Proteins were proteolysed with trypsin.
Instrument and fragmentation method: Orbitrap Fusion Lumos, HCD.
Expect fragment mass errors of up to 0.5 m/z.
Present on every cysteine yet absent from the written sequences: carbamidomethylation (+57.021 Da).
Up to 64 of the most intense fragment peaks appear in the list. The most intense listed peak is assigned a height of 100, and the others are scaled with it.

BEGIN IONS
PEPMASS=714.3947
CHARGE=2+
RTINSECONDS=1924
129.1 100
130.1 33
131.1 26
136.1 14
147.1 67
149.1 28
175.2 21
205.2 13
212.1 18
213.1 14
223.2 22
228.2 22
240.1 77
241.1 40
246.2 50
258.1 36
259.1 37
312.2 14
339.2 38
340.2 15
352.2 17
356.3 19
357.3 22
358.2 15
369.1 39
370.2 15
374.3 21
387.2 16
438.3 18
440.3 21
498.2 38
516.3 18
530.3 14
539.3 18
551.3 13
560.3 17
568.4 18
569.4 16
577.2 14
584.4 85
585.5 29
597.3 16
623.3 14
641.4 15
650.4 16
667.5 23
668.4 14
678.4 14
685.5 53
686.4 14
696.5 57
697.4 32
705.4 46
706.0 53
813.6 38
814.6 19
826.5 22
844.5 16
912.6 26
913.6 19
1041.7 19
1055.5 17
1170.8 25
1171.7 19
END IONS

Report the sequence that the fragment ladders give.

Precursor at m/z 714.3947 and 2+, hence neutral mass 1426.775 Da.

Reading the y ions from the C-terminus, with water plus a proton (19.018) as the start:
y1 147.1: +128.1 = K/Q
y2 246.2: +99.1 = V
y3 374.3: +128.1 = K/Q
y5 584.4: +210.1 = a gap consistent with L/I + P
y6 685.5: +101.1 = T
y7 813.6: +128.1 = K/Q
y8 912.6: +99.0 = V
y9 1041.7: +129.1 = E
y10 1170.8: +129.1 = E
Delta (MH+ - last y): 257.0 = a gap consistent with A + W, or C(+57.02) + P, or E + K/Q, or R + T

b series, N-terminal residue first, counted from a proton (1.007):
b2 258.1: +257.1 = a gap consistent with A + W, or C(+57.02) + P, or E + K/Q, or R + T
b3 387.2: +129.1 = E
b4 516.3: +129.1 = E
b? 844.5: +328.2 = a gap, not read here

These singly charged ions give only part of the sequence: [257.1 Da]EEV(K/Q)T[210.1 Da](K/Q)V(K/Q).

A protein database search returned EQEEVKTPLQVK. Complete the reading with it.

257.1: EQ, 257.101 by calculation
210.1: PL, 210.137 by calculation
The whole peptide comes to 1426.767 Da, against 1426.775 measured.

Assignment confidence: secure
Annotation: 147.1: y(1); 246.2: y(2); 374.3: y(3); 584.4: y(5); 685.5: y(6); 813.6: y(7); 912.6: y(8); 1041.7: y(9); 1170.8: y(10); 258.1: b(2); 387.2: b(3); 516.3: b(4); 844.5: b(7); 129.1: y(1)-H2O; 228.2: y(2)-H2O; 356.3: y(3)-H2O; 357.3: y(3)-NH3; 667.5: y(6)-H2O; 240.1: b(2)-H2O; 369.1: b(3)-H2O; 498.2: b(4)-H2O; 597.3: b(5)-H2O; 826.5: b(7)-H2O; 705.4: parent-H2O^2; 585.5: y(5) M+1; 686.4: y(6) M+1; 814.6: y(7) M+1; 913.6: y(8) M+1; 1171.7: y(10) M+1